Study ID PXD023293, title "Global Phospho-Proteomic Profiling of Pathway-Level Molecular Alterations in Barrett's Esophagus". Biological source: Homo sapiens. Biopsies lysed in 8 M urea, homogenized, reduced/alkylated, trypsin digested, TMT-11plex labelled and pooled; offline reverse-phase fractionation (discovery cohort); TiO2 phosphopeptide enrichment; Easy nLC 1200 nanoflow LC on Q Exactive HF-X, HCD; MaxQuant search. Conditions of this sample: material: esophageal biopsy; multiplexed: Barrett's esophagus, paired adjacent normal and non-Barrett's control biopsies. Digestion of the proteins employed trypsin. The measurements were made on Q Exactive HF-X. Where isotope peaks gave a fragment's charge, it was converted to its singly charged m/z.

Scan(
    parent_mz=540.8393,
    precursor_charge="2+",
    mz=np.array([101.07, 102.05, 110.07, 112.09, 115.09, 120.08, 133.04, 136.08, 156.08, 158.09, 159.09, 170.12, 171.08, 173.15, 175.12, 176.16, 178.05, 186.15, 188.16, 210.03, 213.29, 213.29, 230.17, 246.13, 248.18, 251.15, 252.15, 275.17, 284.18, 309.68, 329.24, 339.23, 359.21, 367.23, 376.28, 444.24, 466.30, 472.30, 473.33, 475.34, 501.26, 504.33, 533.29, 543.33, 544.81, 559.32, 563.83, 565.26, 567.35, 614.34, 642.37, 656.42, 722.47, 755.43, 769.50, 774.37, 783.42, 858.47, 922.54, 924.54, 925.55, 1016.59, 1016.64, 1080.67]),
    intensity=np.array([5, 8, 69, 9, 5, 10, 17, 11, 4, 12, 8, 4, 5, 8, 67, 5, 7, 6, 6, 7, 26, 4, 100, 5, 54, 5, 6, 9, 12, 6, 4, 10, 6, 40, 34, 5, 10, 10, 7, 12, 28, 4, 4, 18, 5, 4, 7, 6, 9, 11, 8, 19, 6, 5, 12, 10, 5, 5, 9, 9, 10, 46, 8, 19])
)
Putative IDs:
1) (tmt)-EIAILHR [about even]
2) (tmt)-EIALLHR [about even]
Mass alone cannot separate the I and L versions.
Precursor neutral mass: 1079.664 Da
Peak labels (best match): {"Imm-E": 102.05, "Imm-H": 110.07, "Imm-R-NH3": 112.09, "y_1-NH3": 158.09, "y_1": 175.12, "whole tag": 230.17, "b_1": 359.21, "b_2": 472.30, "b_3": 543.33, "b_4": 656.42, "y_6": 722.47, "b_5": 769.50, "parent": 1080.67}